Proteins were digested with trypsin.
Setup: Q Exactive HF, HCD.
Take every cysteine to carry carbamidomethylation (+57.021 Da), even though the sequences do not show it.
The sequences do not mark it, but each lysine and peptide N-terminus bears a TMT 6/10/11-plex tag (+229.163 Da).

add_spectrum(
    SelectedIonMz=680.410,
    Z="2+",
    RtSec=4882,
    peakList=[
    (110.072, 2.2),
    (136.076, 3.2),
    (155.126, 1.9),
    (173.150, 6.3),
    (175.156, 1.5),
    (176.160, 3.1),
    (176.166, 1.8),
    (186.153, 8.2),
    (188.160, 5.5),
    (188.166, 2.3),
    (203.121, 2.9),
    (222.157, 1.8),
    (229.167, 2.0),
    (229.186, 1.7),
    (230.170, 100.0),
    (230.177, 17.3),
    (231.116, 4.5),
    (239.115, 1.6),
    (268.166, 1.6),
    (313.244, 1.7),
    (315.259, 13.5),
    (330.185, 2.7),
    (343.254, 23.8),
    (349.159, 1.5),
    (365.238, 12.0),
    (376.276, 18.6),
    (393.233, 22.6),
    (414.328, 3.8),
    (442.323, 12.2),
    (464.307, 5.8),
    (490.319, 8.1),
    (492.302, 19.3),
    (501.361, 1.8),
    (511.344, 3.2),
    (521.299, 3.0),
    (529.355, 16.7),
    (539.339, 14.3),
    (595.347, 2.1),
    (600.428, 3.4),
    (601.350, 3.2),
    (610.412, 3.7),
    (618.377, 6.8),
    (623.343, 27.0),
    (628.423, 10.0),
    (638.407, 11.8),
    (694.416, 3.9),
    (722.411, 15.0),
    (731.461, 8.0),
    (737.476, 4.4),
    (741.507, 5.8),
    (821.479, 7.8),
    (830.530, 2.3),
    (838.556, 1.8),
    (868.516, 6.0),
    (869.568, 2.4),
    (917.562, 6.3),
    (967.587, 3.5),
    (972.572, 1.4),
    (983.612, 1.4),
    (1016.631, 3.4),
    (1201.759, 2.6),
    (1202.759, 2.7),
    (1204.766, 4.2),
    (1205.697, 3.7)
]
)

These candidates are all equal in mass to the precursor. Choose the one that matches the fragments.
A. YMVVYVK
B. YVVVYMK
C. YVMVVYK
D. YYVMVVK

C = YVMVVYK. The counts of b and y ions that match are 7 for A, 5 for B, 11 for C and 3 for D.

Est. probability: 99%
Assignments: immonium Y at 136.076 | cleaved tag at 230.170 | internal VMV at 330.185 | a1 at 365.238 | y1 at 376.276 | b1 at 393.233 | a2 at 464.307 | b2 at 492.302 | y2 at 539.339 | a3 at 595.347 | b3 at 623.343 | y3 at 638.407 | a4 at 694.416 | b4 at 722.411 | y4 at 737.476 | b5 at 821.479 | y5 at 868.516 | y6 at 967.587
Looks chimeric with: LVSVLQNK [z=2] - b2 at 442.323 | y2 at 490.319 | b3 at 529.355 | y3 at 618.377 | b4 at 628.423 | y4 at 731.461 | b5 at 741.507 | y5 at 830.530 | b6 at 869.568 | y6 at 917.562 | b7 at 983.612 | y7 at 1016.631